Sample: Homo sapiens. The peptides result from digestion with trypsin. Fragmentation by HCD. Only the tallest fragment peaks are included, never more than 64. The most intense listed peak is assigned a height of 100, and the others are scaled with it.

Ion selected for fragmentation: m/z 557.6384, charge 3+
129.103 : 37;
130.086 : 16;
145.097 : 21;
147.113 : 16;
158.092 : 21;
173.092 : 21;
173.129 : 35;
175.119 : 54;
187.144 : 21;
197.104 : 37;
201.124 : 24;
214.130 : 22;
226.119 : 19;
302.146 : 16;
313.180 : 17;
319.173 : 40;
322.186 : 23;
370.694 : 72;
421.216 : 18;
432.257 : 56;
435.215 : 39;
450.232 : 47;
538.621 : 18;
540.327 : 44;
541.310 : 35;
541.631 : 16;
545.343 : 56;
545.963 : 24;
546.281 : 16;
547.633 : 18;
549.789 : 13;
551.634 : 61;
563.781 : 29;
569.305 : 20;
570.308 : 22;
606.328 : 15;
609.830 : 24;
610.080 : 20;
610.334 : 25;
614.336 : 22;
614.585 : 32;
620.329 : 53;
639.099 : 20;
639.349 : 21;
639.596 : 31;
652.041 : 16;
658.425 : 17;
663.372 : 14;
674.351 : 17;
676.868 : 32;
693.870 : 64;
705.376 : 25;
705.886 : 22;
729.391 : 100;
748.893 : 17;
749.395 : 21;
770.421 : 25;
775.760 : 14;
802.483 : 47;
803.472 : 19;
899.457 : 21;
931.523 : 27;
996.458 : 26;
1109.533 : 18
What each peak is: y1 +R at 175.119, y3 +GS at 319.173, y4 +L at 432.257, y5 +L at 545.343, y6 +L at 658.425, y8 +GS at 802.483, y9 +E at 931.523, y13^2+ at 693.870, y14^2+ +A at 729.391, b2 +GR at 214.130, b6^2+ at 313.180, b7^2+ +D at 370.694, b8^2+ +E at 435.215, b11^2+ +GSL at 563.781, b12^2+ +L at 620.329, b13^2+ +L at 676.868, b14^2+ +G at 705.376, b15^2+ +S at 748.893, y1-17 at 158.092, y3-17 at 302.146, b2-17 at 197.104, b10-17 at 996.458, b11-17 at 1109.533, p-18^3+ at 551.634, int(SL-28) at 173.129, int(SL) at 201.124, b15^2+ iso1 at 749.395
Sequence: GRAPSRDEGSLLLGSR
Match probability: 0.99
Other contenders: none
PTMs: none
Molecular formula: C68H119N25O24
Monoisotopic mass: 1669.8860 Da
Precursor mass error: +4.4 ppm
Explained intensity: 56%
Protein match: Leucine-rich repeat-containing protein 41 (LRRC41, Q15345)
Location: 272-287
Species: Homo sapiens
Precursor neutral mass: 1669.893 Da